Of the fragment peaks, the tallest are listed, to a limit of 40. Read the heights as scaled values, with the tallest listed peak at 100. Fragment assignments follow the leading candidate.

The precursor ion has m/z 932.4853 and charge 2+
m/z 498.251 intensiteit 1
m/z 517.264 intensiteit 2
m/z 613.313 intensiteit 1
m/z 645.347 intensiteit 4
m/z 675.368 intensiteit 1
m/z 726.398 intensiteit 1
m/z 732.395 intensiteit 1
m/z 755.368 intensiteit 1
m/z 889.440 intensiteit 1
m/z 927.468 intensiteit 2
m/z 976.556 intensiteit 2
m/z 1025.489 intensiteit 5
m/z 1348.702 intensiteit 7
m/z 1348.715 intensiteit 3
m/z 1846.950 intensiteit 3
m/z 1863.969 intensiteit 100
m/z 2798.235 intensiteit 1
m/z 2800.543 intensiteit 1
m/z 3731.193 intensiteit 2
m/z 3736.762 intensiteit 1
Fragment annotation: 498.25: b5-H2O | 613.31: b6 | 645.35: y5 | 726.40: b7 | 976.56: b9 | 1025.49: y8 | 1348.72: y11 | 1863.97: precursor
Candidate peptides:
1. SVSELPILHQDWLNGR (probable)
Mods: none
Molecular formula: C83H130N24O25
Share of listed intensity explained: 84%
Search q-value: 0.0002
Neutral mass: 1862.956 Da

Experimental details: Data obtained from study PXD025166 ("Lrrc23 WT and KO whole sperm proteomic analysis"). Sample organism: Mus musculus. Conditions of this sample: material: sperm; genotype: wild type; extract: urea lysate, trypsin digest. Digestion was done with trypsin. Mass spectrometer: timsTOF Pro.